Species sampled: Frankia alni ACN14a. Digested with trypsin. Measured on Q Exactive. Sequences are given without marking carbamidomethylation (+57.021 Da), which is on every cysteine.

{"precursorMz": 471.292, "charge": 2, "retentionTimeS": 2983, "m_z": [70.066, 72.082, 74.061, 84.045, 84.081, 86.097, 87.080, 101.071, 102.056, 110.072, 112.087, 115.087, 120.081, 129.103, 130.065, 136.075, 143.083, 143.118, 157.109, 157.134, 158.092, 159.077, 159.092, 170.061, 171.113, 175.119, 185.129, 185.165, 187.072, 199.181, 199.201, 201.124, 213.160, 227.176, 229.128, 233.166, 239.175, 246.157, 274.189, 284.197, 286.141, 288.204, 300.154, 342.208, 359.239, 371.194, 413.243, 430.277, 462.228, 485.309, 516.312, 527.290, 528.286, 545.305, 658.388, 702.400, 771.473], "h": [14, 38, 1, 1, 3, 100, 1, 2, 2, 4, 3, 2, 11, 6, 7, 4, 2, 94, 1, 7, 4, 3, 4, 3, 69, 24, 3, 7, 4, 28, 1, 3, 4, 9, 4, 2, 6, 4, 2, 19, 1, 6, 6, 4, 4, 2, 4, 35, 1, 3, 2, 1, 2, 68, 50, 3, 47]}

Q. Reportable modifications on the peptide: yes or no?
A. Negative.

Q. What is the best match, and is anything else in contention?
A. AVLLDALAR 0.99

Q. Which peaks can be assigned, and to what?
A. y1 at 175.119 | y2 at 246.157 | y3 at 359.239 | y4 at 430.277 | y5 at 545.305 | y6 at 658.388 | y7 at 771.473 | b2 at 171.113 | b3 at 284.197 | y1-H2O at 157.109 | y1-NH3 at 158.092 | y2-NH3 at 229.128 | y5-H2O at 527.290 | a2 at 143.118 | int(AL-CO) at 157.134 | int(DA-CO) at 159.077 | int(AL) at 185.129 | int(VL-CO) at 185.165 | int(DA) at 187.072 | int(LL-CO) at 199.181 | int(VL) at 213.160 | int(LL) at 227.176 | int(LDA) at 300.154 | int(DALA) at 371.194 | int(LLDA) at 413.243 | Imm-V at 72.082 | Imm-L/I at 86.097 | Imm-R-NH3 at 112.087

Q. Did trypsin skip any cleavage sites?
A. It has none.

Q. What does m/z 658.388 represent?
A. m/z 658.388 is assigned as y6, that is, the last 6 residues (LDALAR), charge 1+.